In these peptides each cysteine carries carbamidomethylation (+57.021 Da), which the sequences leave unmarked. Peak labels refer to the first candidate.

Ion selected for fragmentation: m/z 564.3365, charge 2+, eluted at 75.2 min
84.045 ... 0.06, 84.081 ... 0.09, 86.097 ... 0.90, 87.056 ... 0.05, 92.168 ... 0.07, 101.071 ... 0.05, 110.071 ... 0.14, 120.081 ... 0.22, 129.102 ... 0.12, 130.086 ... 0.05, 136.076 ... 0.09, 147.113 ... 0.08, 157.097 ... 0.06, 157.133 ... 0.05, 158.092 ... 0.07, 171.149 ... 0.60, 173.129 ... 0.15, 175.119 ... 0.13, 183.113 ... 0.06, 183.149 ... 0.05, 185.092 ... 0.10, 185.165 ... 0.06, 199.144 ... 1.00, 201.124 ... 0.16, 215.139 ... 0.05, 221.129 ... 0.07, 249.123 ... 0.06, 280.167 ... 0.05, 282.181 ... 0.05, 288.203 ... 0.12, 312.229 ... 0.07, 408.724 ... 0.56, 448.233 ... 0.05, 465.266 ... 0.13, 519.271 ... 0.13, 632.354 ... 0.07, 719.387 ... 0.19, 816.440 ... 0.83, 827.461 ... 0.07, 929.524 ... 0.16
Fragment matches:
mz,ion
86.097,L/I immonium
157.097,int. PS-CO
158.092,y1-NH3
171.149,a2
173.129,int. SL-CO
175.119,y1
183.113,int. SL-H2O
185.092,int. PS
199.144,b2
201.124,int. SL
288.203,y2
312.229,b3
408.724,y7²⁺
448.233,y3
465.266,y8²⁺
519.271,y4
632.354,y5
719.387,y6
816.440,y7
929.524,y8
Candidate sequences:
1) VVLPSLACLR: 99%
Error: +4.6 ppm
Share of listed intensity explained: 78%
Residues the ladder does not order: none

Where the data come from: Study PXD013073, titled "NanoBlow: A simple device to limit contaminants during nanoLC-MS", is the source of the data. Source species: Mus musculus. The sample: material: brain tryptic digest; dose: 100 ng peptide injected. Enzyme used for proteolysis: trypsin. Precursors were fragmented using HCD; instrument: Q Exactive.